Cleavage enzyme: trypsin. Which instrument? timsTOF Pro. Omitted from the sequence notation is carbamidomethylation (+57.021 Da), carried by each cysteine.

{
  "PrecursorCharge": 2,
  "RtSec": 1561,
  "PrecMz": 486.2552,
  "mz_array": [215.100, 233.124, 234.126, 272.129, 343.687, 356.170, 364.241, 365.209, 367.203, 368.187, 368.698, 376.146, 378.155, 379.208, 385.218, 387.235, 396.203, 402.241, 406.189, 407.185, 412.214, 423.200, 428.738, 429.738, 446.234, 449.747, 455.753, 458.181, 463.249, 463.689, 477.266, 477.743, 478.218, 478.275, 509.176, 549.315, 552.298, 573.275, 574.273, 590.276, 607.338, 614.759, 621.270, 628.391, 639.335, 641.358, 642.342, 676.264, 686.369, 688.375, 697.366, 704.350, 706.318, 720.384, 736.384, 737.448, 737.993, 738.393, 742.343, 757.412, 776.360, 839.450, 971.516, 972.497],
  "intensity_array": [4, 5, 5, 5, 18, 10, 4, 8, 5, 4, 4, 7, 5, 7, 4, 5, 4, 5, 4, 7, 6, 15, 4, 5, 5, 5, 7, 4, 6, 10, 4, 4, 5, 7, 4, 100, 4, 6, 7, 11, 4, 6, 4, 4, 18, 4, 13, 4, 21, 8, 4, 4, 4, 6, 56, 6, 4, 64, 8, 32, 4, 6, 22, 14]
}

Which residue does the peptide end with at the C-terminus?
R, arginine.

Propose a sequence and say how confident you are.
DVAHFLNR [0.99]

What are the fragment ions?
[(215.100, "b_2"), (272.129, "y_2-NH3"), (343.687, "y_5^2+"), (356.170, "int(AHF)"), (379.208, "y_6^2+"), (385.218, "y_3-NH3"), (402.241, "y_3"), (423.200, "b_4"), (428.738, "y_7^2+"), (477.743, "precursor-NH3^2+"), (549.315, "y_4"), (686.369, "y_5"), (757.412, "y_6"), (839.450, "y_7-NH3")]

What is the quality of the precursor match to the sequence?
Using the theoretical m/z of 486.2565, one obtains an error of -2.7 ppm.